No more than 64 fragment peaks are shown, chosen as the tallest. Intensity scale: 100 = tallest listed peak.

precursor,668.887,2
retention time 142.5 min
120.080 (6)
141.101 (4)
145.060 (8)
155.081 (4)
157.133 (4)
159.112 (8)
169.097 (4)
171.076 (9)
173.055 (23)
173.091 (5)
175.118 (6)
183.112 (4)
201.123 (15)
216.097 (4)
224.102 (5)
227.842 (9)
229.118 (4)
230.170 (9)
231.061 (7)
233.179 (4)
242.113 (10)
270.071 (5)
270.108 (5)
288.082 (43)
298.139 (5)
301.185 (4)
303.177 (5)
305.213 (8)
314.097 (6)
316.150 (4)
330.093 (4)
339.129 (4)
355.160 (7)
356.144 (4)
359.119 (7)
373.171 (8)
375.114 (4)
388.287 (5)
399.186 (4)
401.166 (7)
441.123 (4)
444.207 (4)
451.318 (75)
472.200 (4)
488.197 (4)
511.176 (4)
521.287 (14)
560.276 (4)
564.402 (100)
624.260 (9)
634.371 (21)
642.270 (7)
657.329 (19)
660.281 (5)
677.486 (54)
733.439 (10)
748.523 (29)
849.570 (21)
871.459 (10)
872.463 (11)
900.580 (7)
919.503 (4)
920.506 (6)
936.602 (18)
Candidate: GDDLSTAILK[TMTpro] (confidence 99%)
Modifications: a TMTpro tag on K10
Share of listed intensity explained: 63%
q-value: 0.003
From protein: Transitional endoplasmic reticulum ATPase (VCP, P55072)
Residues: 9-18
Measured neutral mass: 1335.759 Da
Fragment annotation:
120.080 (6) = ?
141.101 (4) = ?
145.060 (8) = a2
155.081 (4) = internal TA-H2O
157.133 (4) = ?
159.112 (8) = ?
169.097 (4) = ?
171.076 (9) = ?
173.055 (23) = b2
173.091 (5) = internal TA
175.118 (6) = ?
183.112 (4) = internal LS-H2O
201.123 (15) = internal LS
216.097 (4) = ?
224.102 (5) = ?
227.842 (9) = ?
229.118 (4) = internal DL
230.170 (9) = ?
231.061 (7) = internal DD
233.179 (4) = ?
242.113 (10) = ?
270.071 (5) = b3-H2O
270.108 (5) = ?
288.082 (43) = b3
298.139 (5) = internal DLS-H2O
301.185 (4) = ?
303.177 (5) = ?
305.213 (8) = intact tag
314.097 (6) = ?
316.150 (4) = internal DLS
330.093 (4) = ?
339.129 (4) = ?
355.160 (7) = ?
356.144 (4) = ?
359.119 (7) = ?
373.171 (8) = a4
375.114 (4) = ?
388.287 (5) = ?
399.186 (4) = ?
401.166 (7) = b4
441.123 (4) = ?
444.207 (4) = ?
451.318 (75) = y1
472.200 (4) = ?
488.197 (4) = b5
511.176 (4) = ?
521.287 (14) = ?
560.276 (4) = ?
564.402 (100) = y2
624.260 (9) = ?
634.371 (21) = ?
642.270 (7) = b7-H2O
657.329 (19) = ?
660.281 (5) = b7
677.486 (54) = y3
733.439 (10) = ?
748.523 (29) = y4
849.570 (21) = y5
871.459 (10) = ?
872.463 (11) = ?
900.580 (7) = ?
919.503 (4) = ?
920.506 (6) = ?
936.602 (18) = y6

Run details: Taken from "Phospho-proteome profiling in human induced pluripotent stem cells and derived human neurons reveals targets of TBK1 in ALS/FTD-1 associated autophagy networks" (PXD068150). The analysed material came from Homo sapiens. The sample: method: TMTpro 18-plex, Orbitrap HCD MS2. The peptides result from digestion with trypsin. Dissociation method: HCD.